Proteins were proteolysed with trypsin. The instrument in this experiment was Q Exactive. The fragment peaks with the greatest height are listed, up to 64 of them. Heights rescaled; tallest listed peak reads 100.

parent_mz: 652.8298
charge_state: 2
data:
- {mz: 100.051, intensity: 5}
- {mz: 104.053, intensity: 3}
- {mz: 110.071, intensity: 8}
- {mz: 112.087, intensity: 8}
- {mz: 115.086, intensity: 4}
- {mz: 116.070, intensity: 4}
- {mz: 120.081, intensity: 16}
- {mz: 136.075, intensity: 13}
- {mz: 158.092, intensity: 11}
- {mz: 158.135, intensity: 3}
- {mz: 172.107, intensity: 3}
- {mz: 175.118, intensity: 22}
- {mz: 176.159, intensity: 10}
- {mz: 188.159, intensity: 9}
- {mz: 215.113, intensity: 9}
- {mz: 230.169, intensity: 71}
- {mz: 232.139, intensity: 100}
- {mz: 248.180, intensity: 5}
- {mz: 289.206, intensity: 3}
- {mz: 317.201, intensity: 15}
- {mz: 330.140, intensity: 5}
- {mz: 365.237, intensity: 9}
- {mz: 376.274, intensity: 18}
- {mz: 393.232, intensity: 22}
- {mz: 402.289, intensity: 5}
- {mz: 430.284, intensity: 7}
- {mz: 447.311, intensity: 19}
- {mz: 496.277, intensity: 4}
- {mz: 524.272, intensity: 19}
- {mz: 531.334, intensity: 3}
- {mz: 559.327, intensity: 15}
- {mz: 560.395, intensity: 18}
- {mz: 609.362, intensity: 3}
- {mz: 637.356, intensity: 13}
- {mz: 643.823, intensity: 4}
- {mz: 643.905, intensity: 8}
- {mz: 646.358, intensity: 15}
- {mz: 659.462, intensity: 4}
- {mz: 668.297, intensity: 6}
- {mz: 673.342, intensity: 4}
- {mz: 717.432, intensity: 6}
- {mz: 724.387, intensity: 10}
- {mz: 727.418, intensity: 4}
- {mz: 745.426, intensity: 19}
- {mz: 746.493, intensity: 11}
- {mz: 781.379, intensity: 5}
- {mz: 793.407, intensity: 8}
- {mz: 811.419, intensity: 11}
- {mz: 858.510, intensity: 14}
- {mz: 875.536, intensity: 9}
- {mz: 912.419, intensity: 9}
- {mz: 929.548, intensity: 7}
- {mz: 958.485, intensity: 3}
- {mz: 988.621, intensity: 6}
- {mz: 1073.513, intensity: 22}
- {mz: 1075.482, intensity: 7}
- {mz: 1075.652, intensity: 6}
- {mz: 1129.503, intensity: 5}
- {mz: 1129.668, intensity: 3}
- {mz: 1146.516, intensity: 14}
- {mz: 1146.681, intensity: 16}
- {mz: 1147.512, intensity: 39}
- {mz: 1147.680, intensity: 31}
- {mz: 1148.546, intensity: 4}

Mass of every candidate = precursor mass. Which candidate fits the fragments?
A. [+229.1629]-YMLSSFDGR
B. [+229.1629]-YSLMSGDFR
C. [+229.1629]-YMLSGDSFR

[+229.1629]-YMLSSFDGR, labeled A. Totals of matched b and y ions: 12 for A, 5 for B and 8 for C.

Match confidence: 99%
Assignments: 232.139 y2, 230.169 cleaved tag, 175.118 y1, 393.232 b1, 1073.513 b7, 524.272 b2, 120.081 imm(F), 637.356 b3, 136.075 imm(Y), 158.092 y1-NH3, 811.419 b5, 724.387 b4, 912.419 y8, 215.113 y2-NH3, 365.237 a1, 112.087 imm(R-NH3), 793.407 b5-H2O, 668.297 y6, 781.379 y7, 330.140 y3-NH3, 643.823 prec-H2O++, 496.277 a2, 609.362 a3, 104.053 imm(M), 958.485 b6